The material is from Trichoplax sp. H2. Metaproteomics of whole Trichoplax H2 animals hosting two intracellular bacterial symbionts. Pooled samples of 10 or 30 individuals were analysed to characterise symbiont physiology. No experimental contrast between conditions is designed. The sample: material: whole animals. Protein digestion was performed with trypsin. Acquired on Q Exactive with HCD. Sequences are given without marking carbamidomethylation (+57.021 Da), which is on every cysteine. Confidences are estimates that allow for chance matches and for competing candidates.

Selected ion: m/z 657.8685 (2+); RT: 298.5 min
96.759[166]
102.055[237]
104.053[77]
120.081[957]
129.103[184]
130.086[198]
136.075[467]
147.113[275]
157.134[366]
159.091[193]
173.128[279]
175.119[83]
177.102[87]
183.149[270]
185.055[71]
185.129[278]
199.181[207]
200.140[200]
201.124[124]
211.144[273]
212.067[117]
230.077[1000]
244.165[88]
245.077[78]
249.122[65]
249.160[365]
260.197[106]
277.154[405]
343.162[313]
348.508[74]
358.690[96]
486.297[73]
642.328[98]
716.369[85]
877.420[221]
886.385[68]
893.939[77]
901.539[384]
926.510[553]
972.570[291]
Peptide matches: {"DNLASLEQALLK": "90%"}
Modified residues: none; Theoretical neutral mass: 1313.7191 Da; Mass error: +2.6 ppm; Intensity explained: 32%; Backbone bonds with an ion: 5 of 11; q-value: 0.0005; Protein: Glutathione S-transferase omega (TRIADDRAFT_62357, B3SDJ8); Measured neutral mass: 1313.722 Da; Stretches of unproven order: D1-N2, S5-L10
Peak labels: y1 = 147.113, y2 = 260.197, y8 = 901.539, y9 = 972.570, b2 = 230.077, b3 = 343.162, y1-H2O = 129.103, y1-NH3 = 130.086, b2-H2O = 212.067, immonium E = 102.055